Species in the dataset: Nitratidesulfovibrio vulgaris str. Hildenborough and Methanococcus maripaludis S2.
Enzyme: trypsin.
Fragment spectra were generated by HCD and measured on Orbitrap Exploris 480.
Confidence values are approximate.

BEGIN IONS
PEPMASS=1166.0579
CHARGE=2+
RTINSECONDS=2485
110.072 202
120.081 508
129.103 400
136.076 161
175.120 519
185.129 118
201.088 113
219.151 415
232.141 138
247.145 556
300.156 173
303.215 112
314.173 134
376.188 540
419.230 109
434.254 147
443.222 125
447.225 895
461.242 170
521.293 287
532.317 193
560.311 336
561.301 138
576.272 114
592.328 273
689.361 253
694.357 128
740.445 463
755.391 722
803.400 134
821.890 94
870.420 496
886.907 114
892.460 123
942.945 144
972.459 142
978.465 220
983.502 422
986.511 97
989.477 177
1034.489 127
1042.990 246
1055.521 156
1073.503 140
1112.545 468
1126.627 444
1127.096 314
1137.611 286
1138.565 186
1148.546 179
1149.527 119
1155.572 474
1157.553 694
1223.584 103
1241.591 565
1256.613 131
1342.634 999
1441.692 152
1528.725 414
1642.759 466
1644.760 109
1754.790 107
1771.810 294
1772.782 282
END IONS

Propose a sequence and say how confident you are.
FVEALENWTEELDYASMKR
Reliability: 99%
Alternative assignments: none found

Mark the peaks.
1342.634 is y11 | 447.225 is b4 | 755.391 is y6 | 1157.553 is precursor-NH3 2+ | 1241.591 is y10 | 247.145 is b2 | 376.188 is b3 | 175.120 is y1 | 120.081 is imm(F) | 870.420 is y7 | 1112.545 is y9 | 1642.759 is y13 | 983.502 is y8 | 219.151 is a2 | 1528.725 is y12 | 560.311 is b5 | 1771.810 is y14 | 521.293 is y4 | 592.328 is y5 | 689.361 is b6 | 1042.990 is y17 2+ | 978.465 is y16 2+ | 532.317 is a5 | 989.477 is b8 | 300.156 is int VEA | 136.076 is imm(Y) | 434.254 is y3 | 942.945 is y15 2+ | 972.459 is b8-NH3 | 1073.503 is b9-NH3 | 803.400 is b7 | 314.173 is int EAL | 185.129 is int AL | 201.088 is int EA | 303.215 is y2 | 419.230 is a4 | 1754.790 is y14-NH3 | 1223.584 is y10-H2O | 821.890 is y13 2+

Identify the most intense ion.
Assignment for m/z 1342.634: y11, i.e. the last 11 residues (TEELDYASMKR), charge 1+.

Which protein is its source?
GTP cyclohydrolase FolE2 (folE2, Q727G3, Nitratidesulfovibrio vulgaris), residues 61 to 79.

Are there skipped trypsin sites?
Yes, 1: after K18.